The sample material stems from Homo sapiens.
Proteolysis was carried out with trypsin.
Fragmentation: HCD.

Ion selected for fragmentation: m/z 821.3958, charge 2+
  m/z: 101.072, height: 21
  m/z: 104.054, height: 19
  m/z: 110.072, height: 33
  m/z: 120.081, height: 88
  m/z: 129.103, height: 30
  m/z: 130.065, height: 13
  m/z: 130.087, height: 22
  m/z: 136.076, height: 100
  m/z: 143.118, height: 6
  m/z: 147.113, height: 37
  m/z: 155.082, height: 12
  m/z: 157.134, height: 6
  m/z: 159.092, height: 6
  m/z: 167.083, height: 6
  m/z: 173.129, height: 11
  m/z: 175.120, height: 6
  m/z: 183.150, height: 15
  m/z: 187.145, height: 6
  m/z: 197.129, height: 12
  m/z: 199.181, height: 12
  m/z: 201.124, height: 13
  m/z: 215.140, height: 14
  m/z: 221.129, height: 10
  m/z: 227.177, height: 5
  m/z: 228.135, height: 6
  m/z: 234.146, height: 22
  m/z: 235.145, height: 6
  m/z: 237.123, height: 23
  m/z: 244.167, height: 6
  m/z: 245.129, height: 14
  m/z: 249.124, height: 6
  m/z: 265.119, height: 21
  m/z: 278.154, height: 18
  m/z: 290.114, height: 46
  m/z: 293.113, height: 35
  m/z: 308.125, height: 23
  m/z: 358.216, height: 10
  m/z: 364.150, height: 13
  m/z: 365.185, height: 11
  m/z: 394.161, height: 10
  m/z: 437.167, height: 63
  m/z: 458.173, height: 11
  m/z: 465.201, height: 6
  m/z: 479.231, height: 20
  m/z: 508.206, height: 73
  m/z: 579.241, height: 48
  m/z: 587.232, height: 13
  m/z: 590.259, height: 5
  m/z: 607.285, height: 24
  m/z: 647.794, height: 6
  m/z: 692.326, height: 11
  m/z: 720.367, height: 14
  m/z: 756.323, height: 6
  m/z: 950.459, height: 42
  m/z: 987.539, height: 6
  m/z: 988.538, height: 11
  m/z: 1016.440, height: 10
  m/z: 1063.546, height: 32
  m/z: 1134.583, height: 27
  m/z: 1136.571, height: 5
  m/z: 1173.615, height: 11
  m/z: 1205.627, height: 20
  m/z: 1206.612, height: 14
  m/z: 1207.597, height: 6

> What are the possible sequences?
(carb)-TYEAALETIQNMSK
Assignment confidence: 0.99
Other contenders: none

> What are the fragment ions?
101.072 = imm. Q, 104.054 = imm. M, 129.103 = y1-H2O, 130.087 = y1-NH3, 136.076 = imm. Y, 147.113 = y1, 187.145 = internal-TI-CO, 197.129 = internal-TI-H2O, 215.140 = internal-TI, 234.146 = y2, 265.119 = internal-YE-CO, 290.114 = b2-H2O, 293.113 = internal-YE, 308.125 = b2, 364.150 = internal-YEA, 365.185 = y3, 437.167 = b3, 479.231 = y4, 508.206 = b4, 579.241 = b5, 590.259 = y5-NH3, 607.285 = y5, 692.326 = b6, 720.367 = y6, 950.459 = y8, 1063.546 = y9, 1134.583 = y10, 1205.627 = y11

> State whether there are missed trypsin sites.
No, none.